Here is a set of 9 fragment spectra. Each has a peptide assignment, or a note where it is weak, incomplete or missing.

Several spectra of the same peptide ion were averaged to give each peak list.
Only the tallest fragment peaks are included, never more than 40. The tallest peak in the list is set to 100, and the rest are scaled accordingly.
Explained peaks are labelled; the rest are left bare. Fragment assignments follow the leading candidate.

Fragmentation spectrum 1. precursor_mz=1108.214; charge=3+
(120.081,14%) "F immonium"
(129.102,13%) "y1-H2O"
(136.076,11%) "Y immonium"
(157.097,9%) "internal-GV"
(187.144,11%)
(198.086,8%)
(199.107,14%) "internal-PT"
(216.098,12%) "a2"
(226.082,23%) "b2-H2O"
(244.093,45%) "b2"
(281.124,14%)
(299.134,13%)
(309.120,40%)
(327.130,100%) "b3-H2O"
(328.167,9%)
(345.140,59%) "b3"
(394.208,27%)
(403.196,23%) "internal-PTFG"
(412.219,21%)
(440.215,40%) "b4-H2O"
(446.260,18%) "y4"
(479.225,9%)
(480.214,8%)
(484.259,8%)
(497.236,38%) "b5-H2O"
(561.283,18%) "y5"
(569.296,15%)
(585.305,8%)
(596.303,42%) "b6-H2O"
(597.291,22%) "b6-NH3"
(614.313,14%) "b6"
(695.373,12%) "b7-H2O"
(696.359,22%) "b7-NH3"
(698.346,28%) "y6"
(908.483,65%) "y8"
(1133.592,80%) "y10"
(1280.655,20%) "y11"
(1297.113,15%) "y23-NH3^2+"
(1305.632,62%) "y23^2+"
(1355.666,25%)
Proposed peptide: ENTIGVVPTFGVTYTGNYEFPQPLHDALDK (prob. 0.90)
Elemental formula: C152H224N36O48; Explained intensity: 79%; Bonds covered: 10 of 29

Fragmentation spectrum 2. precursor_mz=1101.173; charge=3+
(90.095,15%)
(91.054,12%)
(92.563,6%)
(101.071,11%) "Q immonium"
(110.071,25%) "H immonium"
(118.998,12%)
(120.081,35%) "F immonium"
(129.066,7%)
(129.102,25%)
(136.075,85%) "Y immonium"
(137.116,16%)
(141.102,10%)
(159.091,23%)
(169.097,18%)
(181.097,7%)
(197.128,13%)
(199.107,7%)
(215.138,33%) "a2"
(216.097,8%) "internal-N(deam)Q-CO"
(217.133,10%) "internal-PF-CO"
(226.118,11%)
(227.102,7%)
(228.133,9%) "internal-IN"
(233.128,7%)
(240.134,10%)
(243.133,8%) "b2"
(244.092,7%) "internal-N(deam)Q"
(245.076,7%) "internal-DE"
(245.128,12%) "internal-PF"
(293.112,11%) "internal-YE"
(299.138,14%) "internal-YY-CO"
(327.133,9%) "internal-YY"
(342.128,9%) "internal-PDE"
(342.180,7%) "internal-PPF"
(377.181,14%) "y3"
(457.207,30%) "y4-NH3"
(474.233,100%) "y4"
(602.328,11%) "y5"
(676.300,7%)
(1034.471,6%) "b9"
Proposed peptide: EIPDEVHVDPYLCTYYYEINN(deam)QKPPFN (prob. 0.30) or EIPDEVHVDPYLCTYYYEIN(deam)NQKPPFN (prob. 0.30)
The fragments leave the site open.

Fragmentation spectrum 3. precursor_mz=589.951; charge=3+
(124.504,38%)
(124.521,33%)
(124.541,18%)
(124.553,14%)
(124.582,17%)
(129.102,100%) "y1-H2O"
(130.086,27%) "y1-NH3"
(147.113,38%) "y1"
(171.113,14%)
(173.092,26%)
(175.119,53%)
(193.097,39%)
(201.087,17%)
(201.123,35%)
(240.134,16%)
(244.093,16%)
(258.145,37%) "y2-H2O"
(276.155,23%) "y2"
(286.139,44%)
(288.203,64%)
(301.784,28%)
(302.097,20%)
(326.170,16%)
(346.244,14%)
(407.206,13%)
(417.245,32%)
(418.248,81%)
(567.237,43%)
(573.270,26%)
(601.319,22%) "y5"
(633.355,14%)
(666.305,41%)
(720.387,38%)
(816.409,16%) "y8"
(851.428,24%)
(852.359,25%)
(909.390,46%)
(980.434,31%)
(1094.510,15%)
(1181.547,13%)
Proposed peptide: EEGATVLDHSGAPLDEK (prob. 0.90)
Elemental formula: C74H118N20O30; Explained intensity: 21%; Bonds covered: 4 of 16

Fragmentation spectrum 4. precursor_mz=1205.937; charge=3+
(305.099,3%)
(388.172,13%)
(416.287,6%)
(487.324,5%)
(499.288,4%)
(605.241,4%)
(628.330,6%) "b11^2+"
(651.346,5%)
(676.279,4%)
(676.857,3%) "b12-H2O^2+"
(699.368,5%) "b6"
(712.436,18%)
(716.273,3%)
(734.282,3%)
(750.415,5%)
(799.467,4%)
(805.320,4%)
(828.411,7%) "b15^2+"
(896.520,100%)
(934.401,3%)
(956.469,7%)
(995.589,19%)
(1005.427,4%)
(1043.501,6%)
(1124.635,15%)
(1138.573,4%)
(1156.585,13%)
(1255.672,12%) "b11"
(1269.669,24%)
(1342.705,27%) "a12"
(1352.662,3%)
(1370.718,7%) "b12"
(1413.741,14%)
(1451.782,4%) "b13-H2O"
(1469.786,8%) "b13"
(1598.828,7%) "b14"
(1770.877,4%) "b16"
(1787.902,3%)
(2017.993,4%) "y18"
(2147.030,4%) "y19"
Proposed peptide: E(pyro)QLAQFRSLLSN(deam)VEGDNAVPMQHNN(deam)RPTQPLK (prob. 0.20) or E(pyro)QLAQFRSLLSN(deam)VEGDN(deam)AVPMQHNNRPTQPLK (prob. 0.20) or E(pyro)QLAQFRSLLSN(deam)VEGDNAVPMQHN(deam)NRPTQPLK (prob. 0.15)
The fragments leave the site open.

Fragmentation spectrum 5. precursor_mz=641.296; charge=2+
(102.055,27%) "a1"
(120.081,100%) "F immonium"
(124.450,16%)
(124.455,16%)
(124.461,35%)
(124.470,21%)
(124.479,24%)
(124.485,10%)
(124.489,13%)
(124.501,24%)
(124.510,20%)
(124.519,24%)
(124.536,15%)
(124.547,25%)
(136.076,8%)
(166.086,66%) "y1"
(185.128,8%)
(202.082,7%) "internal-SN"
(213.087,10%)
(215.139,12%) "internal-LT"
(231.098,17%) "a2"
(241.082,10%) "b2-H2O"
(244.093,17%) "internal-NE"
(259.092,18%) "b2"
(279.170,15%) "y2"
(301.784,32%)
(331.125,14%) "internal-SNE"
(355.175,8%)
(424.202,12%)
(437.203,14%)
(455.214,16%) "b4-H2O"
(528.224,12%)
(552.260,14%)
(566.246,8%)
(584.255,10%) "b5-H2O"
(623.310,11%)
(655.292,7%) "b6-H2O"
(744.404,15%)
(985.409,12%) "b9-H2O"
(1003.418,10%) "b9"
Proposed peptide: EELTEASNELF (prob. 0.90)
Elemental formula: C55H84N12O23; Explained intensity: 48%; Bonds covered: 3 of 10; Taxon: Escherichia coli

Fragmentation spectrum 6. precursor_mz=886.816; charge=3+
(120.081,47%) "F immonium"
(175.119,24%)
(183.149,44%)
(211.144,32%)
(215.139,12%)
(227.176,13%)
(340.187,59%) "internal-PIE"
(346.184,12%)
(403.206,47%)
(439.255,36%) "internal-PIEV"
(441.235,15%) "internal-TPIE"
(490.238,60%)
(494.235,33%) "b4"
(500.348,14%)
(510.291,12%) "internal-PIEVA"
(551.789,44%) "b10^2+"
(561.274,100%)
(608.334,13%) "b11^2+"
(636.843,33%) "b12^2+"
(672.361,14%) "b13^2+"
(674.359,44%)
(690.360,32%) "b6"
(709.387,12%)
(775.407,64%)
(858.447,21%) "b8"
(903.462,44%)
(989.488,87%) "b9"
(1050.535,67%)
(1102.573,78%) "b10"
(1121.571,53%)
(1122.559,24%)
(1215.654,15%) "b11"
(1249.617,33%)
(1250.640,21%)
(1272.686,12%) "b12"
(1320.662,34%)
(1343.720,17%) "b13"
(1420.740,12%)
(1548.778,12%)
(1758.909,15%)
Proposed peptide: DQLHPVPAMLLGALNLTPIEVAQAF (prob. 0.90)
Elemental formula: C122H196N30O34S; Explained intensity: 42%; Bonds covered: 8 of 24; Taxon: Escherichia coli

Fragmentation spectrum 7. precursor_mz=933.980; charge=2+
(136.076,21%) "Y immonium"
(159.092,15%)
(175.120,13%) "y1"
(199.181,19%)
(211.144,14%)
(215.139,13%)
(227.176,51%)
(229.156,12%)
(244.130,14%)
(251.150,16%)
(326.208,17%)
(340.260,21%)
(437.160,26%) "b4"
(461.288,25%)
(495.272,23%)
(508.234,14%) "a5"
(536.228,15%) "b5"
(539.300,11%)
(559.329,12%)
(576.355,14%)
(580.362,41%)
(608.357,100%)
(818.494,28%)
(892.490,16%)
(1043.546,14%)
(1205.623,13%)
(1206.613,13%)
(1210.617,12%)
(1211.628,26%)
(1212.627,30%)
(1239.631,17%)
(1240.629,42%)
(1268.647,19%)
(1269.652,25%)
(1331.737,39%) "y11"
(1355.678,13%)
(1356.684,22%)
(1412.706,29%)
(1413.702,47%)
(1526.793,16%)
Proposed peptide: E(pyro)MHGVPVIYLSQLNER (prob. 0.60)

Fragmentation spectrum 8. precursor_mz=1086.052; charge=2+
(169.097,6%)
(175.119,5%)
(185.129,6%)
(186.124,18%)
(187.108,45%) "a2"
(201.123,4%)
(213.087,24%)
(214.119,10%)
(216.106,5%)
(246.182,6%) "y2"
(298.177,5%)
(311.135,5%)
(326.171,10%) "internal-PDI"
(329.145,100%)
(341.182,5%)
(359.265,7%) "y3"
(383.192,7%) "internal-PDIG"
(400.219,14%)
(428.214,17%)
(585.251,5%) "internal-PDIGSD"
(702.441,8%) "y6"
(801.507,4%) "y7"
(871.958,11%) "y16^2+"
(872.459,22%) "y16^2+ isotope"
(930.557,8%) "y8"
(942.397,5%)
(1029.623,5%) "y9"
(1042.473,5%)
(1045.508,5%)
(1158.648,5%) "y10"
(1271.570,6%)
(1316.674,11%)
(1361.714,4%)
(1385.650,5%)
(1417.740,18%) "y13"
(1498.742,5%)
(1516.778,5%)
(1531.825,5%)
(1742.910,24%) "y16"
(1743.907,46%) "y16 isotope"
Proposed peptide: DVN(deam)VPDIGSDEVEVTEILVK (prob. 0.90)
Elemental formula: C94H155N21O37; Explained intensity: 45%; Bonds covered: 9 of 19; Taxon: Escherichia coli

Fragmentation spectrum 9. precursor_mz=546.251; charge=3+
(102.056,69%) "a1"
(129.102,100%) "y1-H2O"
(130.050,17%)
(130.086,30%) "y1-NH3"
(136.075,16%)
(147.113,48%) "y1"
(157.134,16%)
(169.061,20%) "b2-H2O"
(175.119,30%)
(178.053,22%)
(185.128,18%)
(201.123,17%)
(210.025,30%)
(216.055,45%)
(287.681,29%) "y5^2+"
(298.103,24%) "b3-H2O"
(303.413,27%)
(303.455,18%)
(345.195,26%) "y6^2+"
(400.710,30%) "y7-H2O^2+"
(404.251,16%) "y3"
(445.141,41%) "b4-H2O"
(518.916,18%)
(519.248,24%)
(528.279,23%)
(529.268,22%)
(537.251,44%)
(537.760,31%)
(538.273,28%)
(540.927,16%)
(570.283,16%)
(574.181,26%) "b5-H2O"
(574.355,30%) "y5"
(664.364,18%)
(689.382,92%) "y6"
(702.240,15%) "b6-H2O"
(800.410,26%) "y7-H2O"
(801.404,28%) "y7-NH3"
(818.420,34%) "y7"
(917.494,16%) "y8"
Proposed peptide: EGEM(ox)EQVEN(deam)GLKEK (prob. 0.90)
Elemental formula: C66H109N17O29S; Explained intensity: 59%; Bonds covered: 6 of 13

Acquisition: Species: Escherichia coli. Spectra were acquired by HCD fragmentation.